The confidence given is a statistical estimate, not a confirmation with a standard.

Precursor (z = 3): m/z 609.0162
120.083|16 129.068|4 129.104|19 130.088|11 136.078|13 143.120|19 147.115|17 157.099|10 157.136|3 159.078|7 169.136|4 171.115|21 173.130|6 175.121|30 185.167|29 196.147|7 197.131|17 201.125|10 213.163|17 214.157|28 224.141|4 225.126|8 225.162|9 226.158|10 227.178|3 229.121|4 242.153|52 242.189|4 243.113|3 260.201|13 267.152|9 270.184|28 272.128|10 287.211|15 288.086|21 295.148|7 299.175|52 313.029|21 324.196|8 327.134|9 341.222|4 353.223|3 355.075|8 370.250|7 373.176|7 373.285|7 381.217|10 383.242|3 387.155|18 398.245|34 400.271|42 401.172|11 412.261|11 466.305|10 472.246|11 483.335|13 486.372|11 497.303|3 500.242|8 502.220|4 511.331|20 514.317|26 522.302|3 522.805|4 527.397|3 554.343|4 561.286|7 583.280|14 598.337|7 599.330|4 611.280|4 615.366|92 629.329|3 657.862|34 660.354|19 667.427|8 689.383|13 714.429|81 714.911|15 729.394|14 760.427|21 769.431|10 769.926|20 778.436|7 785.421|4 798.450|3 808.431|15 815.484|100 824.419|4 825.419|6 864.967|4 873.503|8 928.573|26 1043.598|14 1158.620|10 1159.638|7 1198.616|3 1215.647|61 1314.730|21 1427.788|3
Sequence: VGIQIVGDDLTVTNPKR
Chance of being right: 99%
Cleavages seen: 14 of 16; Protein match: Gamma-enolase (ENO2, P09104); Species: Homo sapiens; Measured neutral mass: 1824.027 Da
Peak identities: 129.104: a2, 143.120: GI-CO internal, 157.099: b2, 171.115: GI internal, 173.130: TV-CO internal, 175.121: y1, 185.167: IV-CO internal, 201.125: TV internal, 213.163: IV internal, 214.157: IQ-CO internal, 226.158: PK internal, 229.121: DL internal, 242.153: IQ internal, 242.189: a3, 270.184: b3, 272.128: VGD internal, 288.086: GDD internal, 299.175: GIQ internal, 341.222: QIV internal, 370.250: a4, 381.217: b4-NH3, 383.242: y3-NH3, 387.155: VGDD internal, 398.245: b4, 400.271: y3, 401.172: GDDL internal, 412.261: GIQI internal, 483.335: a5, 511.331: b5, 514.317: y4, 522.302: y9(2+), 598.337: y5-NH3, 615.366: y5, 657.862: y12(2+), 667.427: b7, 714.429: y6, 769.431: y14-H2O(2+), 769.926: y14-NH3(2+), 778.436: y14(2+), 798.450: y7-NH3, 815.484: y7, 928.573: y8, 1043.598: y9, 1158.620: y10, 1198.616: y11-NH3, 1215.647: y11, 1314.730: y12

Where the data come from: The sample originates from Homo sapiens. Fragmentation mode: HCD.